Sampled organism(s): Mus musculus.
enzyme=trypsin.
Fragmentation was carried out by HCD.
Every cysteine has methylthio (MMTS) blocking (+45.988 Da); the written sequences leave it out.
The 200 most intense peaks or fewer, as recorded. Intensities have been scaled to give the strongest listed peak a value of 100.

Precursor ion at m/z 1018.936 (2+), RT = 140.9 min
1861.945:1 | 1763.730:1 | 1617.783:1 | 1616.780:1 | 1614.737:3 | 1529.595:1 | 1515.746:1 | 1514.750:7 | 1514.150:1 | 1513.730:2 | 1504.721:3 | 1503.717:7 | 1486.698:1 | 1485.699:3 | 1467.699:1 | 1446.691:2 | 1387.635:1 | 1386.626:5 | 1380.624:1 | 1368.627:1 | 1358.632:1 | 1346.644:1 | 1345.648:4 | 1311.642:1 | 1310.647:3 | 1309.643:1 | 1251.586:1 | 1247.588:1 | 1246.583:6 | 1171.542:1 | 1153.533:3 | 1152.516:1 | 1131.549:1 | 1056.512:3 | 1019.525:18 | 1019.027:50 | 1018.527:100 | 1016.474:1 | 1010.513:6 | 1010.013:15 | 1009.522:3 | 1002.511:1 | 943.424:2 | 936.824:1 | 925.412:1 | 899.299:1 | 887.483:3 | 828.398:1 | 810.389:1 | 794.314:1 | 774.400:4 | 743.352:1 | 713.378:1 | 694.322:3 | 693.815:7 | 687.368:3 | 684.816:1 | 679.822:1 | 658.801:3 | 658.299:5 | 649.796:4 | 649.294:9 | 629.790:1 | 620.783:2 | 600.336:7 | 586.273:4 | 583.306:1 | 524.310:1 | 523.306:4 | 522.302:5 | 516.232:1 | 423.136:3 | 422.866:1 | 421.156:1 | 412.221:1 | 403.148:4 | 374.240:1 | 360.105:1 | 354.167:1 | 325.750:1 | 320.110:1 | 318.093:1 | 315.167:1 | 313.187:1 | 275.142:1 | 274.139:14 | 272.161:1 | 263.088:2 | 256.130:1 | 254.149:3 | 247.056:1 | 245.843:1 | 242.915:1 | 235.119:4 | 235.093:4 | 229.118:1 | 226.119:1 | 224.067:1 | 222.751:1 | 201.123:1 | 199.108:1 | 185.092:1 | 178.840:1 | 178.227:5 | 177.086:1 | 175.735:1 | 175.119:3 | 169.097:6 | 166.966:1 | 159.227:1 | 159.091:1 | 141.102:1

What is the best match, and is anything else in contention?
HPHDIIDDIN(deam)SGAVECPAS (near certain, 99%)

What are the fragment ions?
177.086 → y2
274.139 → y3
423.136 → y4
235.119 → b2
713.378 → b6
828.398 → b7
943.424 → b8
1056.512 → b9
1171.542 → b10
586.273 → b10++
629.790 → b11++
658.299 → b12++
1386.626 → b13
693.815 → b13++
1485.699 → b14
743.352 → b14++
1614.737 → b15
1763.730 → b16
256.130 → y3-H2O
354.167 → b3-H2O
810.389 → b7-H2O
925.412 → b8-H2O
1153.533 → b10-H2O
620.783 → b11-H2O++
649.294 → b12-H2O++
1368.627 → b13-H2O
684.816 → b13-H2O++
1467.699 → b14-H2O
1358.632 → a13
315.167 → SGAV internal
318.093 → CPA internal
275.142 → y3 isotope
649.796 → b12-H2O++ isotope
658.801 → b12++ isotope
694.322 → b13++ isotope
1387.635 → b13 isotope
1486.698 → b14 isotope

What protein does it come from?
Large ribosomal subunit protein uL11 (Rpl12, P35979), residues 147 to 165.

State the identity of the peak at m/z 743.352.
m/z 743.352 = b14++; the first 14 residues (HPHDIIDDINSGAV), charge 2+.

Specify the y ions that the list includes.
y2, y3 and y4.

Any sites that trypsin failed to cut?
No site was missed.